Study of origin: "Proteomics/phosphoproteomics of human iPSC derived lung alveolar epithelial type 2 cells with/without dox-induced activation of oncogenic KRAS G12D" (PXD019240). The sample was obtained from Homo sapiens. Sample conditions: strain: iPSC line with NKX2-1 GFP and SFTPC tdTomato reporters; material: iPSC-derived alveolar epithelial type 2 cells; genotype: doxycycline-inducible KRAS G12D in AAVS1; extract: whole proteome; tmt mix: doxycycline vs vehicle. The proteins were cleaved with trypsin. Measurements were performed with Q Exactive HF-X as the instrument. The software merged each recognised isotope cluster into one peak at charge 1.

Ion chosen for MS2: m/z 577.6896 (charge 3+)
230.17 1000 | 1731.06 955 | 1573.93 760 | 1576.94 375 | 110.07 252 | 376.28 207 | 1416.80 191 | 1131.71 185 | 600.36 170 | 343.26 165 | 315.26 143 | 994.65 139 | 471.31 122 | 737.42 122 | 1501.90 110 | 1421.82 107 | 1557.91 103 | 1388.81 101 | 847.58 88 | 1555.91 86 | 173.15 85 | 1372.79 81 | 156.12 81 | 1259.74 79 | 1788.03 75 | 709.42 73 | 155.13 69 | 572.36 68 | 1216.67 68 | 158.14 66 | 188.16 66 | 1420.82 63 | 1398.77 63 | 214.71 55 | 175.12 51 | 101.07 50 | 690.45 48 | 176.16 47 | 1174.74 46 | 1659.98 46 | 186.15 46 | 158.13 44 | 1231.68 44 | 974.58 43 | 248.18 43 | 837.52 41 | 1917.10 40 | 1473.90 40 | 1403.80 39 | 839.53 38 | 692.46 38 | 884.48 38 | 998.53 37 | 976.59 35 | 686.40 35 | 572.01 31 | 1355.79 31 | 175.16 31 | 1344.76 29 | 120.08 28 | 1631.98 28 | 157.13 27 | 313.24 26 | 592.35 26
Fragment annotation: 376.28 -> y(1), 847.58 -> y(3), 994.65 -> y(4), 1131.71 -> y(5), 1388.81 -> y(7), 343.26 -> b(1), 471.31 -> b(2), 600.36 -> b(3), 737.42 -> b(4), 884.48 -> b(5), 998.53 -> b(6), 1355.79 -> b(7), 686.40 -> y(7)-NH3++, 315.26 -> a(1), 572.36 -> a(3), 709.42 -> a(4), 572.01 -> prec-NH3+++, 1731.06 -> prec, 101.07 -> Q immonium, 110.07 -> H immonium, 120.08 -> F immonium, 230.17 -> intact tag
Match: [+229.1629]-IQEHFNK[+229.1629]K[+229.1629] (99%)
Calculated mass: 1730.0448 Da; Matched intensity: 54%; Bonds covered: 7 of 7